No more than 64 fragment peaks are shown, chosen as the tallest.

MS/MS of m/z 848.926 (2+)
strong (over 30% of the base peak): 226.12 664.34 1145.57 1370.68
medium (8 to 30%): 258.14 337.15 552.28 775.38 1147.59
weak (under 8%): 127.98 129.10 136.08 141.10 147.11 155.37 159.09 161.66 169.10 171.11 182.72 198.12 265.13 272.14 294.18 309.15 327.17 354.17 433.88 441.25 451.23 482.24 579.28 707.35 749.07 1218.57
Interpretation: TPQPQPQQQPSWFK
Confidence in the match: 90%
Modified residues: none
Formula: C78H113N21O22
Matched intensity: 74%
Observed mass: 1695.837 Da
Order not shown by the fragments: T1-Q3, P4-Q5, P6-Q9, P10-W12
Ion assignments:
y9	1145.57
y5	664.34
internal-PQ	226.12
y11	1370.68
b5	552.28
y6-NH3	775.38
internal-QPQ	354.17
Imm-W	159.09
b3	327.17
internal-QPQQ	482.24
internal-PQPQQQ	707.35
internal-PQPQ	451.23
y1	147.11
internal-PQ-CO	198.12
y2	294.18
a2	171.11
y1-H2O	129.10
b3-H2O	309.15

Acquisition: Organisms in this study: Spodoptera frugiperda and Trichoplusia ni. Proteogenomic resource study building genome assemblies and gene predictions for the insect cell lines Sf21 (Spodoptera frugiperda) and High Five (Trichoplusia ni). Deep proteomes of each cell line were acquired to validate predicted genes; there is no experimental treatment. The digesting enzyme was trypsin. The software merged each recognised isotope cluster into one peak at charge 1.